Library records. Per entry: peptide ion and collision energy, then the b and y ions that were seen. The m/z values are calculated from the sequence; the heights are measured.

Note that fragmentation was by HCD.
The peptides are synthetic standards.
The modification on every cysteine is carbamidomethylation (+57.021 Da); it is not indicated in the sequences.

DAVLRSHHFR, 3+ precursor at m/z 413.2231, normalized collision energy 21
175.119; 1 (y1)
187.071; 17 (b2)
230.127; 14 (y3++)
286.140; 5 (b3)
298.656; 1 (y4++)
322.187; 5 (y2)
390.212; 4 (b7++)
420.223; 7 (y6++)
458.741; 3 (b8++)
459.246; 11 (y3)
476.765; 67 (y7++)
526.299; 100 (y8++)
561.818; 7 (y9++)
779.416; 7 (b7)

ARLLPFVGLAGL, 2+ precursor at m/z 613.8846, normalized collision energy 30
132.102; 18 (y1)
189.123; 32 (y2)
228.146; 1 (b2)
260.160; 20 (y3)
349.721; 2 (b6++)
373.245; 2 (y4)
399.255; 10 (b7++)
427.766; 46 (b8++)
430.266; 3 (y5)
454.314; 24 (b4)
484.308; 11 (b9++)
519.827; 4 (b10++)
529.334; 2 (y6)
548.337; 2 (b11++)
698.435; 20 (b6)
773.456; 6 (y8)
797.503; 22 (b7)
854.525; 100 (b8)
967.609; 32 (b9)
1038.646; 16 (b10)
1095.667; 11 (b11)

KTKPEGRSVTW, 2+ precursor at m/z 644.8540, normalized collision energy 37
205.097; 8 (y1)
230.150; 15 (b2)
358.245; 5 (b3)
530.283; 6 (y9++)
542.809; 5 (b10++)
705.368; 12 (y6)
834.410; 4 (y7)
931.463; 100 (y8)
1059.558; 11 (y9)
1160.606; 19 (y10)

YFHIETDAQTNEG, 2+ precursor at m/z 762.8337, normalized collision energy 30
205.082; 15 (y2)
319.125; 31 (y3)
420.173; 24 (y4)
448.198; 100 (b3)
453.703; 8 (b7++)
489.222; 28 (b8++)
553.251; 26 (b9++)
561.282; 46 (b4)
603.775; 12 (b10++)
690.325; 39 (b5)
725.318; 17 (b12++)
791.372; 19 (b6)
906.399; 71 (b7)
977.436; 84 (b8)
1077.469; 10 (y10)
1105.495; 85 (b9)
1206.543; 22 (b10)
1320.585; 10 (b11)

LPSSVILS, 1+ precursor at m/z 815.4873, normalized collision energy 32
211.144; 18 (b2)
219.134; 11 (y2)
298.176; 14 (b3)
385.208; 34 (b4)
484.277; 100 (b5)
597.361; 22 (b6)
702.403; 22 (y7)

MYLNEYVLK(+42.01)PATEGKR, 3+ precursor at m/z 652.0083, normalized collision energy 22
295.111; 28 (b2)
379.711; 10 (y7++)
408.195; 9 (b3)
464.764; 7 (y8++)
521.306; 9 (y9++)
522.238; 2 (b4)
570.840; 9 (y10++)
590.326; 1 (y5)
598.805; 3 (b9++)
651.281; 2 (b5)
716.893; 12 (y12++)
758.416; 28 (y7)
773.915; 53 (y13++)
814.344; 2 (b6)
830.457; 100 (y14++)
911.989; 36 (y15++)
913.412; 3 (b7)
928.521; 4 (y8)
1026.496; 4 (b8)
1041.605; 3 (y9)
1196.602; 1 (b9)

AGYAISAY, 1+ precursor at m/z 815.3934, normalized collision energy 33
182.081; 9 (y1)
253.118; 9 (y2)
292.129; 100 (b3)
340.150; 7 (y3)
363.166; 90 (b4)
453.234; 3 (y4)
476.250; 4 (b5)
563.282; 4 (b6)
634.320; 2 (b7)

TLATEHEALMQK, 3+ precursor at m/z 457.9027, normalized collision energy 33
147.113; 79 (y1)
215.139; 70 (b2)
275.171; 33 (y2)
286.176; 7 (b3)
406.212; 35 (y3)
427.206; 1 (b8++)
428.721; 77 (y7++)
493.242; 16 (y8++)
519.296; 16 (y4)
543.766; 37 (y9++)
579.285; 100 (y10++)
590.333; 34 (y5)
635.827; 15 (y11++)
653.325; 5 (b6)
719.376; 36 (y6)
853.405; 2 (b8)
856.435; 30 (y7)
966.489; 1 (b9)
985.477; 9 (y8)
1086.525; 4 (y9)

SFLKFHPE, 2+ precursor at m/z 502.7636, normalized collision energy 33
148.060; 2 (y1)
235.108; 34 (b2)
245.113; 100 (y2)
329.171; 2 (y5++)
348.192; 5 (b3)
382.172; 16 (y3)
385.713; 8 (y6++)
459.248; 6 (y7++)
476.287; 2 (b4)
529.241; 12 (y4)
623.355; 11 (b5)
657.336; 28 (y5)
760.414; 16 (b6)
770.420; 32 (y6)

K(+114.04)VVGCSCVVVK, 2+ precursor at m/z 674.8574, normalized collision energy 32
147.113; 16 (y1)
246.181; 13 (y2)
342.214; 19 (b2)
345.250; 10 (y3)
441.282; 22 (b3)
604.349; 4 (y5)
691.381; 11 (y6)
851.411; 10 (y7)
905.397; 5 (b7)
908.433; 61 (y8)
1004.465; 10 (b8)
1007.501; 100 (y9)
1103.534; 8 (b9)
1106.570; 16 (y10)

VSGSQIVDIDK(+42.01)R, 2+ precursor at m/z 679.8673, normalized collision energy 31
175.119; 6 (y1)
187.108; 11 (b2)
244.129; 2 (b3)
331.161; 5 (b4)
345.224; 42 (y2)
459.220; 10 (b5)
460.251; 13 (y3)
572.304; 9 (b6)
573.336; 23 (y4)
688.362; 57 (y5)
786.399; 1 (b8)
787.431; 100 (y6)
900.515; 53 (y7)
1028.573; 15 (y8)
1115.605; 6 (y9)
1172.627; 14 (y10)
1259.659; 8 (y11)

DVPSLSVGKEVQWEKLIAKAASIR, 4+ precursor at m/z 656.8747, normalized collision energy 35
175.119; 17 (y1)
215.103; 33 (b2)
312.155; 2 (b3)
323.206; 6 (y6++)
358.724; 7 (y7++)
375.235; 7 (y3)
415.266; 6 (y8++)
446.272; 19 (y4)
471.808; 9 (y9++)
505.300; 4 (y13+++)
517.309; 44 (y5)
535.856; 17 (y10++)
538.323; 2 (y14+++)
581.337; 2 (y15+++)
600.377; 9 (y11++)
624.035; 4 (y16+++)
643.042; 24 (y17+++)
645.404; 26 (y6)
676.065; 19 (y18+++)
693.417; 24 (y12++)
705.076; 54 (y19+++)
716.441; 37 (y7)
742.770; 43 (y20+++)
757.446; 13 (y13++)
771.781; 65 (y21+++)
804.132; 100 (y22+++)
806.980; 11 (y14++)
829.525; 22 (y8)
871.502; 11 (y15++)
883.488; 4 (b9)
935.549; 4 (y16++)
942.609; 11 (y9)
964.060; 22 (y17++)
1013.594; 6 (y18++)
1057.110; 9 (y19++)
1070.704; 4 (y10)
1113.652; 4 (y20++)
1157.168; 2 (y21++)